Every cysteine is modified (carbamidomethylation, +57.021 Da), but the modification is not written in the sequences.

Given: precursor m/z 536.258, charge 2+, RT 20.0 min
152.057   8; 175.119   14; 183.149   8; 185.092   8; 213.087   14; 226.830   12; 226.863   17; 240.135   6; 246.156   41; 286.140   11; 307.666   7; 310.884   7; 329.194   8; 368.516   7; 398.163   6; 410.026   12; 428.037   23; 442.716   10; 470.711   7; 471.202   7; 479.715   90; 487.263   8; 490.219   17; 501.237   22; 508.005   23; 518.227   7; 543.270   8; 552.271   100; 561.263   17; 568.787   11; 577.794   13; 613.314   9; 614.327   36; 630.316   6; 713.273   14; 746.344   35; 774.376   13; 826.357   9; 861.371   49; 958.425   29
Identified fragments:
mz,ion
175.12,y(1)
246.16,y(2)
561.26,y(5)
746.34,y(7)
861.37,y(8)
958.43,y(9)
479.72,y(9)(2+)
826.36,b(8)
470.71,y(9)-H2O(2+)
471.20,y(9)-NH3(2+)
183.15,a(2)
185.09,int PD-CO
213.09,int PD
Matches:
1) IPDGQAEDAR [99%]
Modified residues: none
Elemental formula: C43H70N14O18
Explained intensity: 44%
Cleavages seen: 6 of 9
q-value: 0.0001
Observed mass: 1070.501 Da
Residues whose order the peaks leave open: G4-Q5, A6-D8

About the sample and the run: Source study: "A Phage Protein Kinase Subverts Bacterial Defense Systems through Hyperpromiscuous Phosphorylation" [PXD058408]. The sample comes from Escherichia coli. The sample: material: cells. The proteins underwent trypsin digestion. Fragmentation type: HCD.